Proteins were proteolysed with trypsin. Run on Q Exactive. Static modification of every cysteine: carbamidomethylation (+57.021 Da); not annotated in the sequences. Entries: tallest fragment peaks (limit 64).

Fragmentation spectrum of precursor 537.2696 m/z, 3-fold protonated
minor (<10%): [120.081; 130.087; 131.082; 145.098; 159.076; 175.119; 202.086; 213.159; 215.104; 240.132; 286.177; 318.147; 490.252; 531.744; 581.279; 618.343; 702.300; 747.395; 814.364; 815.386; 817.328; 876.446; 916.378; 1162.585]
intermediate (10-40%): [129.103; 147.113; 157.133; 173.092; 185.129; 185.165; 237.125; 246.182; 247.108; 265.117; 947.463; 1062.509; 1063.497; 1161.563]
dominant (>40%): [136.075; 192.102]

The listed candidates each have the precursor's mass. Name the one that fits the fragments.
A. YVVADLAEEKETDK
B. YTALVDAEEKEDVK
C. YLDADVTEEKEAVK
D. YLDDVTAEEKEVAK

Which one? B, YTALVDAEEKEDVK. Matched b and y ions by option: 1 for A, 12 for B, 2 for C and 1 for D.

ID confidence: 0.99
Peak annotations: y_1-18 (129.10), y_1-17 (130.09), Imm-Y (136.08), int. TA-28 (145.10), y_1 (147.11), int. AL-28 (157.13), int. TA (173.09), int. AL (185.13), int. LV-28 (185.17), int. LV (213.16), int. VD (215.10), a_2 (237.13), y_2 (246.18), b_2-18 (247.11), b_2 (265.12), int. TAL (286.18), b_3-18 (318.15), y_4 (490.25), y_9^2 (531.74), y_10^2 (581.28), y_5 (618.34), y_6 (747.40), y_7 (876.45), y_8 (947.46), y_9 (1062.51), y_10 (1161.56)